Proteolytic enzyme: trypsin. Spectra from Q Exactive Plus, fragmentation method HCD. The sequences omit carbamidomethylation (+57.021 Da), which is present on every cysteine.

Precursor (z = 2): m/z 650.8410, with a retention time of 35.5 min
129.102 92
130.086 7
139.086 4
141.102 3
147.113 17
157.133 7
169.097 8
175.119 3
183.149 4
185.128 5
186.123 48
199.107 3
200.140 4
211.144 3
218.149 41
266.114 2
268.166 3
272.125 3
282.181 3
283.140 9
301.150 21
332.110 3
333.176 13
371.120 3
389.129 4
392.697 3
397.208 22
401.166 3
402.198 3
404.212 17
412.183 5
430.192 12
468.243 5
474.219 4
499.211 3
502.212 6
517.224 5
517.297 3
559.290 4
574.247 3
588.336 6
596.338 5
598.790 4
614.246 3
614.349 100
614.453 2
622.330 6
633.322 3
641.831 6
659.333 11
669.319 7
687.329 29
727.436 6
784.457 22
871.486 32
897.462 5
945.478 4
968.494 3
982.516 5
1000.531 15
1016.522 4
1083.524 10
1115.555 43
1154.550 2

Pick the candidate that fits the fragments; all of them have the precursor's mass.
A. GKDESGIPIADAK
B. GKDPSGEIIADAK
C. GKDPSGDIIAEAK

GKDESGIPIADAK, candidate A. The counts of b and y ions that match are 22 for A, 15 for B and 9 for C.

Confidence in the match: 99%
Matched peaks:
m/z 129.102: y1-18
m/z 130.086: y1-17
m/z 147.113: y1
m/z 157.133: IA-28 internal
m/z 169.097: b2-17
m/z 183.149: IP-28 internal
m/z 185.128: IA internal
m/z 186.123: b2
m/z 200.140: y2-18
m/z 211.144: IP internal
m/z 218.149: y2
m/z 268.166: GIP internal
m/z 282.181: PIA internal
m/z 283.140: b3-18
m/z 301.150: b3
m/z 332.110: DES internal
m/z 333.176: y3
m/z 389.129: DESG internal
m/z 392.697: b8^2
m/z 397.208: PIAD internal
m/z 402.198: a4
m/z 404.212: y4
m/z 412.183: b4-18
m/z 430.192: b4
m/z 468.243: PIADA internal
m/z 499.211: b5-18
m/z 517.224: b5
m/z 517.297: y5
m/z 574.247: b6
m/z 596.338: y6-18
m/z 614.349: y6
m/z 622.330: y12^2
m/z 641.831: precursor-18^2
m/z 659.333: a7
m/z 669.319: b7-18
m/z 687.329: b7
m/z 727.436: y7
m/z 784.457: y8
m/z 871.486: y9
m/z 897.462: b9
m/z 968.494: b10
m/z 982.516: y10-18
m/z 1000.531: y10
m/z 1083.524: b11
m/z 1115.555: y11